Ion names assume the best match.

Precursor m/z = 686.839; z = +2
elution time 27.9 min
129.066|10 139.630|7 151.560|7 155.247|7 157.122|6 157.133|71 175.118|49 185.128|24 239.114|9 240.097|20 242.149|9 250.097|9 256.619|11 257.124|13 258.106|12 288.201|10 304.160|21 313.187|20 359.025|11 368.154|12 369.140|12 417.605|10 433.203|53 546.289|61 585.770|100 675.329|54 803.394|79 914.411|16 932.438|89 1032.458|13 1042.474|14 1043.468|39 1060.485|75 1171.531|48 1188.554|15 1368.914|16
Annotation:
157.133 → a(2)
175.118 → y(1)
185.128 → b(2)
240.097 → internal-QE-H2O
242.149 → internal-LQ
257.124 → internal-QQ
258.106 → internal-QE
304.160 → y(2)
313.187 → b(3)
433.203 → y(3)
546.289 → y(4)
585.770 → y(9)-H2O²⁺
675.329 → y(5)
803.394 → y(6)
914.411 → y(7)-H2O
932.438 → y(7)
1042.474 → y(8)-H2O
1043.468 → y(8)-NH3
1060.485 → y(8)
1171.531 → y(9)-NH3
1188.554 → y(9)
First choice: ALQQEQEIEQ(+0.98)R
Certainty: 99%
Cleavages seen: 9 of 10 | Stretches of unproven order: A1-L2

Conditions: Taxonomy: Homo sapiens. Enzyme used for proteolysis: trypsin. Fragmentation was carried out by HCD.